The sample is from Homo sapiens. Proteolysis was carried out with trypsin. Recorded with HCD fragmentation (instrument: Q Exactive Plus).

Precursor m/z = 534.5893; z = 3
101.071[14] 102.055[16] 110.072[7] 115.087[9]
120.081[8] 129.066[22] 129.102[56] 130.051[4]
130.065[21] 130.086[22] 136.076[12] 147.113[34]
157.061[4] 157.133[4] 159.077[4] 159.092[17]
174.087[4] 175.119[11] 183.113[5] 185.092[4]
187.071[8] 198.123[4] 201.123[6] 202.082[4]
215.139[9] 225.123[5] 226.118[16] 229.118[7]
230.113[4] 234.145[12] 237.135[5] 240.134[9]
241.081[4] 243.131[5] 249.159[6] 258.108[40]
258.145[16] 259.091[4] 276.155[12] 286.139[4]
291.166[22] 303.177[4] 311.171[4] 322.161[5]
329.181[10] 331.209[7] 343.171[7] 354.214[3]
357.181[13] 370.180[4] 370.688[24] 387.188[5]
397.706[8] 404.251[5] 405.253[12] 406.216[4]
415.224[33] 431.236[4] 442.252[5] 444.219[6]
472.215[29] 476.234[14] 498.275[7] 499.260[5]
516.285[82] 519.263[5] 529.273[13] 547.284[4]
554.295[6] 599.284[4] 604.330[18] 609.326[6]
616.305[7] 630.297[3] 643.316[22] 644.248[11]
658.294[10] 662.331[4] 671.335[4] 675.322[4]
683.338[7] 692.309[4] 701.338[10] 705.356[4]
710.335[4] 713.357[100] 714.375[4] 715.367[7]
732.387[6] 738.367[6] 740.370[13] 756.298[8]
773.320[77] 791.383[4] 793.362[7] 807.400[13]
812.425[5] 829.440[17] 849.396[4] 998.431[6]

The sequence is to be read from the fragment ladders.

A precursor at m/z 534.5893 with charge 3+ means a neutral mass of 1600.746 Da.

With water plus a proton (19.018) as the starting point, the y ladder from the C-terminus reads:
y1 147.113: +128.095 = K
y2 276.155: +129.042 = E
y4 476.234: +200.079 = possibly A + E
y5 604.330: +128.096 = K
y6 732.387: +128.057 = Q
y7 829.440: +97.053 = P
Subtract the last y ion from the whole peptide (MH+): 772.31 = residues not identified by this step

From the N-terminus, the b series, with one proton (1.007) as its origin:
b? 343.171: +342.164 = possibly R + W
b? 472.215: +129.044 = E
b? 658.294: +186.079 = W
b? 773.320: +115.026 = D
b? 998.431: +225.111 = possibly P + Q

Result: {342.164}EWDPQK{200.079}EK, incomplete where a mass is shown.

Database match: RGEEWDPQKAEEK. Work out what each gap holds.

342.164: RGE, 342.165 by calculation
200.079: AE, 200.080 by calculation
Whole peptide: calculated 1600.748 Da, measured 1600.746.

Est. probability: 99%
Peak identities: immonium Q 101.07; immonium E 102.06; y(1)-H2O 129.10; y(1)-NH3 130.09; y(1) 147.11; immonium W 159.09; y(2)-H2O 258.15; y(2) 276.16; internal KAE-H2O 311.17; internal KAE 329.18; b(3) 343.17; internal PQK 354.21; y(3)-H2O 387.19; y(7)-H2O^2+ 406.22; y(7)^2+ 415.22; a(4) 444.22; b(4) 472.22; y(4) 476.23; internal PQKAE 554.30; b(10)^2+ 599.28; y(5) 604.33; y(10)^2+ 630.30; b(5) 658.29; internal PQKAEE 683.34; y(6)-H2O 714.38; y(6)-NH3 715.37; y(6) 732.39; b(6)-NH3 756.30; b(6) 773.32; y(7) 829.44; b(8) 998.43
Looks chimeric with: AGEVPSPEAGR [z=2] - b(2) 129.07; y(1) 175.12; b(3) 258.11; y(3) 303.18; y(5) 529.27; y(6) 616.31; y(7) 713.36; y(8) 812.43